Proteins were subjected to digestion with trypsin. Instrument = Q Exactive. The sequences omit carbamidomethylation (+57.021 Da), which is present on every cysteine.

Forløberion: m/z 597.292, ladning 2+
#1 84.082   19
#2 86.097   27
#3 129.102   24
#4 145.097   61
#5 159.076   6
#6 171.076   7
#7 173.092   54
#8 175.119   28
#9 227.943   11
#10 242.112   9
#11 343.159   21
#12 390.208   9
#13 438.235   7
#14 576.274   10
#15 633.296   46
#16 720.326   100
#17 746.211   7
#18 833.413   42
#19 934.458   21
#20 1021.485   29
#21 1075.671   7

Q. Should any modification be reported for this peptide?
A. No modifications to list.

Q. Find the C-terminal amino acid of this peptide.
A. It is arginine (R).

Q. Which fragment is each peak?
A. 175.119 y1 +R | 390.208 y3 +SQ | 576.274 y5 +GE | 633.296 y6 +G | 720.326 y7 +S | 833.413 y8 +L | 934.458 y9 +T | 1021.485 y10 +S | 173.092 b2 +TA | 242.112 b3-H2O | 343.159 b4-H2O | 145.097 a2 | 159.076 internal-AS | 86.097 imm(L/I)

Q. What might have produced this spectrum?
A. TASTLSGGESQR
Est. probability: 0.99